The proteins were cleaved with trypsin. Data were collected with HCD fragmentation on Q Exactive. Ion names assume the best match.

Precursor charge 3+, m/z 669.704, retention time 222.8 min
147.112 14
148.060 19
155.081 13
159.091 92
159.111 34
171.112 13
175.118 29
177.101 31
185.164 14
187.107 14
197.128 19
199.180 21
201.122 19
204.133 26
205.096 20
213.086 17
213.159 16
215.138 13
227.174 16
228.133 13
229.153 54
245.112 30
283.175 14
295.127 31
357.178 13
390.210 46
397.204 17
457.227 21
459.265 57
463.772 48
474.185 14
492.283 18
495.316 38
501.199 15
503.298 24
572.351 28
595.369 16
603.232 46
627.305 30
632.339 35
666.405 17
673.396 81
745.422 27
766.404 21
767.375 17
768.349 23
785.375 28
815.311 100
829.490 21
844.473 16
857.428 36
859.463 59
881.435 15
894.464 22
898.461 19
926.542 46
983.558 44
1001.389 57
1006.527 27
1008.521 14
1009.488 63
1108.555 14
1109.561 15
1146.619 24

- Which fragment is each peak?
  175.118 -> y1, 177.101 -> a2, 205.096 -> b2, 459.265 -> y4, 463.772 -> y9++, 492.283 -> y10++, 572.351 -> y5, 673.396 -> y6, 829.490 -> y8, 926.542 -> y9, 983.558 -> y10, 1006.527 -> b9-H2O, 1146.619 -> y11

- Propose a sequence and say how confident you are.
  GFETSILLYGPGVTLGVQR
Assignment confidence: very strong
Lower-ranked matches: -
Likely also present: SRDDEPDWFNLEIWGK (3+), giving 147.112 -> y1, 204.133 -> y2, 390.210 -> y3, 503.298 -> y4, 603.232 -> b5, 632.339 -> y5, 745.422 -> y6, 815.311 -> b7, 859.463 -> y7, 1001.389 -> b8